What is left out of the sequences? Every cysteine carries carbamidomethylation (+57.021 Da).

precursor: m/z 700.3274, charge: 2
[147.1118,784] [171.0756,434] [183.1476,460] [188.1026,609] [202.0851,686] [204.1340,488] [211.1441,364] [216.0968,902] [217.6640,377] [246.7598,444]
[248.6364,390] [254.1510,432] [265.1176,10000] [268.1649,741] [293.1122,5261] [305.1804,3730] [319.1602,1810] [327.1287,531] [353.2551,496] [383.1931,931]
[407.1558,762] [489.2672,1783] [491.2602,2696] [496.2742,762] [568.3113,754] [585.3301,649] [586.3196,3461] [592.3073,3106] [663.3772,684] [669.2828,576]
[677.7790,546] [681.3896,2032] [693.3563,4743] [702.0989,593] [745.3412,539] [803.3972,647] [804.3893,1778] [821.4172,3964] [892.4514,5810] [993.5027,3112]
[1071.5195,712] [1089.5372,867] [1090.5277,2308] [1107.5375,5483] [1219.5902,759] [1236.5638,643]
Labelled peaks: y1 at 147.1118 | y3 at 305.1804 | y4 at 491.2602 | y5 at 592.3073 | y6 at 693.3563 | y7 at 821.4172 | y8 at 892.4514 | y9 at 993.5027 | y10 at 1107.5375 | b2 at 293.1122 | b3 at 407.1558 | y7-18 at 803.3972 | y7-17 at 804.3893 | y10-18 at 1089.5372 | y10-17 at 1090.5277 | a2 at 265.1176 | internal NT-28 at 188.1026 | internal NT at 216.0968
Suggested sequence: YENTAQTTWGTK [firm]
Modified residues: none | Calculated mass: 1398.6416 Da | Precursor error: -0.9 ppm | Cleavages seen: 9 of 11 | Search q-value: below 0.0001 | Precursor neutral mass: 1398.640 Da | Order not fixed by the main ion series: Y1-E2, G10-T11

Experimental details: Sample conditions: organism: Bdellovibrio bacteriovorus; material: cells; extract: whole cell extract; method: Q Exactive, HCD, 120 min gradient. enzyme=trypsin. Tandem mass spectra were obtained by HCD.